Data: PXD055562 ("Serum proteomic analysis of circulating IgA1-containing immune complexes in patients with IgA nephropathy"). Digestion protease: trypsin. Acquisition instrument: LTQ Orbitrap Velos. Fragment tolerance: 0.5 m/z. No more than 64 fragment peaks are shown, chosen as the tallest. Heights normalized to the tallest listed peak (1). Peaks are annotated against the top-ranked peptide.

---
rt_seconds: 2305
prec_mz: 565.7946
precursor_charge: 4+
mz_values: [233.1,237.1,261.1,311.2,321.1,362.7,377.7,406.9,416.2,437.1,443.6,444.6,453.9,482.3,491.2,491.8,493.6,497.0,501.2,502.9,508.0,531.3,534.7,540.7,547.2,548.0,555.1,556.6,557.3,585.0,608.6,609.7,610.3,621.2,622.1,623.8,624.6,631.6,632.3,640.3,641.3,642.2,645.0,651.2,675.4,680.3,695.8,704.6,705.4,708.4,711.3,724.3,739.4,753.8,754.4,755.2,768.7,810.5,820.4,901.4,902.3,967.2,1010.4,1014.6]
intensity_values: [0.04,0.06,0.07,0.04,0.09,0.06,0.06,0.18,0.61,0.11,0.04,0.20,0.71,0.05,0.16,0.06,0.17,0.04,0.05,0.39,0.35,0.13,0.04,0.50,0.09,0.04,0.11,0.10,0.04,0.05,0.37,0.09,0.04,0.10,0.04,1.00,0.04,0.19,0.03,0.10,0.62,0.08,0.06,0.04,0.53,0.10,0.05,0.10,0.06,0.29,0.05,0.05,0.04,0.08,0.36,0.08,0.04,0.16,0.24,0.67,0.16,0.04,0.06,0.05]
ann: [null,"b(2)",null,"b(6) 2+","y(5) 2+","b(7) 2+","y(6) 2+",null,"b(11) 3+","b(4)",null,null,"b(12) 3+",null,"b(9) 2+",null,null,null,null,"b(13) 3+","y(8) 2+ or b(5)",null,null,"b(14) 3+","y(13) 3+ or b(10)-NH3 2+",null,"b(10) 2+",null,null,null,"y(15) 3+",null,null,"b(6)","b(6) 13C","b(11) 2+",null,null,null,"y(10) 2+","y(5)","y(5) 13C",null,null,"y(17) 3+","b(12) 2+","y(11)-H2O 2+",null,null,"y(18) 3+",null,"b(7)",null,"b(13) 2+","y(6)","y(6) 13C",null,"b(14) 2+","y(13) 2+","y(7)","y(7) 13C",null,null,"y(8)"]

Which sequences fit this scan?
HVAEAICKEQHLFLPFSYK
Confidence: high, 99%

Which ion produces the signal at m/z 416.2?
Peak m/z 416.2 -> b(11) 3+: the first 11 residues (HVAEAICKEQH), charge 3+.

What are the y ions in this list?
y5, y6, y7, y8, y10, y13, y15, y17 and y18.